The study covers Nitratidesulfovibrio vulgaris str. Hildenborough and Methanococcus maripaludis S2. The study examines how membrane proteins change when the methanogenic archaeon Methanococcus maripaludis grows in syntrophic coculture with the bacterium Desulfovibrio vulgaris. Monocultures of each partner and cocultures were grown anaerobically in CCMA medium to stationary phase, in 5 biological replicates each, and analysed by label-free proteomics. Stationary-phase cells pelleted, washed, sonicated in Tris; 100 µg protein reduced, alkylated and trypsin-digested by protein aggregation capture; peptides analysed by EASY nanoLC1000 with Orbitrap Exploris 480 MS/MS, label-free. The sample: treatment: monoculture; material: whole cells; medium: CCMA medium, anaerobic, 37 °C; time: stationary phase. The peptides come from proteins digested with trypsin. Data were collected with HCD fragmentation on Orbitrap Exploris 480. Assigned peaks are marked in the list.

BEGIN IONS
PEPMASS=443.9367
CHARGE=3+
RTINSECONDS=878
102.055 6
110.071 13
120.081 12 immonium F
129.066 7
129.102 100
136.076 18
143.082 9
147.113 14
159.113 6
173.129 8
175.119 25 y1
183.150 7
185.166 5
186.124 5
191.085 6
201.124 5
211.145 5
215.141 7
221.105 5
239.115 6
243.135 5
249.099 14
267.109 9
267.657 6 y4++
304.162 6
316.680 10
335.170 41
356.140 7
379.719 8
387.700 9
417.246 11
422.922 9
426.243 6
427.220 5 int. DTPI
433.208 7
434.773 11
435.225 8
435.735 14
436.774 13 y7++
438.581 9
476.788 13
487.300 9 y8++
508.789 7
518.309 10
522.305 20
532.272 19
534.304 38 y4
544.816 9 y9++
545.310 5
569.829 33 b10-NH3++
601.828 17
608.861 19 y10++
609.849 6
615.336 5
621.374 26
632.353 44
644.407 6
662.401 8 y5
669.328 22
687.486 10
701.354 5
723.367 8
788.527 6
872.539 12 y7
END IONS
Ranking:
1) IKDTPIKP[+15.9949]VFR 0.60
2) IKDTPLKP[+15.9949]VFR 0.10
Precursor neutral mass: 1328.788 Da